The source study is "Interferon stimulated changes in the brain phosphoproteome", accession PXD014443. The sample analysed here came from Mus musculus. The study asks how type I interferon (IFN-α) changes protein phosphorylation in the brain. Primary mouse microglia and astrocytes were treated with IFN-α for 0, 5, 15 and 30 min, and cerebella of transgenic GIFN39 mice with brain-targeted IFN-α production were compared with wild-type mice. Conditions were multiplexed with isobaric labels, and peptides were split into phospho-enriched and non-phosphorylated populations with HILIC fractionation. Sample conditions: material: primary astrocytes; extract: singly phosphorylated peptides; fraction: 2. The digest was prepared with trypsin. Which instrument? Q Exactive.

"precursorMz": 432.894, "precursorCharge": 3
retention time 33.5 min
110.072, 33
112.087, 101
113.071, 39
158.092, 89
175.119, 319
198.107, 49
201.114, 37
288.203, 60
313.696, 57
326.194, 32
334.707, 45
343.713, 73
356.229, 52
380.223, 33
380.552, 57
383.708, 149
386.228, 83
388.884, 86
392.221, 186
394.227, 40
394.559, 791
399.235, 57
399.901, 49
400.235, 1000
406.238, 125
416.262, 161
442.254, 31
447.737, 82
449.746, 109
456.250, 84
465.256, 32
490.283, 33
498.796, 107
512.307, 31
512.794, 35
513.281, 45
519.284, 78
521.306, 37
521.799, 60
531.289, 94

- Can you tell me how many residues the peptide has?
  Number of residues: 9.

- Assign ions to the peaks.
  [(175.119, "y_1"), (288.203, "y_2"), (416.262, "y_3"), (531.289, "y_4"), (158.092, "y_1-NH3"), (399.235, "y_3-NH3"), (513.281, "y_4-H2O"), (449.746, "y_8-H3PO4++"), (512.307, "b_4-H3PO4"), (334.707, "b_5-H3PO4++"), (392.221, "b_6-H3PO4++"), (456.250, "b_7-H3PO4++"), (512.794, "b_8-H3PO4++"), (400.235, "prec-H3PO4+++"), (112.087, "R-NH3 immonium")]

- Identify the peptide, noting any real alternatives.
  (itraq4)-RAAS(ph)RDQLR
P(correct): 99%

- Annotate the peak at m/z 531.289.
  The peak at m/z 531.289 is y_4: the last 4 residues (DQLR), charge 1+.